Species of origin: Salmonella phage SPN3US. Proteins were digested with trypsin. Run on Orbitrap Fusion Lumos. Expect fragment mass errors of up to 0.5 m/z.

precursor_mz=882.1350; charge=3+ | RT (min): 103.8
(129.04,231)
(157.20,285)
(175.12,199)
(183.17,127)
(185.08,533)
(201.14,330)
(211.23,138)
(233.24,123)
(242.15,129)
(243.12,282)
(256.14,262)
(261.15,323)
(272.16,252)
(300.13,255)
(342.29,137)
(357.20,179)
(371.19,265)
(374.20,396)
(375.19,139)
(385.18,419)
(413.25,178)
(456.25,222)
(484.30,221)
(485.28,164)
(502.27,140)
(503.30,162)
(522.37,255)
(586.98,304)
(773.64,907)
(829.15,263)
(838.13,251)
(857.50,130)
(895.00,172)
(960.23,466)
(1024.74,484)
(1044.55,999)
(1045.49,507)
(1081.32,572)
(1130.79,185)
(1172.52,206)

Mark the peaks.
y1: 175.12
b2: 185.08
b3: 256.14
y2-H2O: 272.16
a4: 357.20
b4: 385.18
a5: 456.25
b5: 484.30
y11^2: 586.98
y14^2: 773.64
y15-H2O^2: 829.15
y15^2: 838.13
b8: 857.50
y17^2: 960.23
y18^2: 1024.74
y10: 1044.55
y10 iso1: 1045.49
y19^2: 1081.32
y20^2: 1130.79
y11: 1172.52

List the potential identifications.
{"LAAEVLEMIEPYIKPGVTTGELDR": 0.99}

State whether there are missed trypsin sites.
No site was missed.